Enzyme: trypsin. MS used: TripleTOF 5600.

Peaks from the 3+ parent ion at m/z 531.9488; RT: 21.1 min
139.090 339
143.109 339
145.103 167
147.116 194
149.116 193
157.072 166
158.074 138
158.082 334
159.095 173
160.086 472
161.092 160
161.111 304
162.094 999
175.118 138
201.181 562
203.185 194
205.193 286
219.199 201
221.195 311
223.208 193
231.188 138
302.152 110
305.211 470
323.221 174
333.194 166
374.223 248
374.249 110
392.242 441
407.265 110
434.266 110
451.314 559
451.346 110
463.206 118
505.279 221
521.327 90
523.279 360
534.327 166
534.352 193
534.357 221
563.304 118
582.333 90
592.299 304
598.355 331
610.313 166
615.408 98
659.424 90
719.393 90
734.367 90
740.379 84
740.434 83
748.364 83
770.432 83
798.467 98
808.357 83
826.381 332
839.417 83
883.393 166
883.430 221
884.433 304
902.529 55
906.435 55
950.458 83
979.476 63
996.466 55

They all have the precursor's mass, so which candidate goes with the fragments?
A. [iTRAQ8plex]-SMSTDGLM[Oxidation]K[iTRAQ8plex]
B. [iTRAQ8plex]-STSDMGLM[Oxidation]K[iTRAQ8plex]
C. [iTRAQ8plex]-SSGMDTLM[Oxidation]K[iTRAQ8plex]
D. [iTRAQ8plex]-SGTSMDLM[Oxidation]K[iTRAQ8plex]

Chosen: A ([iTRAQ8plex]-SMSTDGLM[Oxidation]K[iTRAQ8plex]). b and y ions that find a matching peak: 7 for A, 5 for B, 4 for C and 4 for D.

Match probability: 0.99
Fragment matches: 305.211 whole tag; 392.242 b1; 451.314 y1; 505.279 b2-H2O; 523.279 b2; 534.352 y2-CH4SO; 582.333 a3; 592.299 b3-H2O; 598.355 y2; 610.313 b3; 826.381 b5; 883.430 b6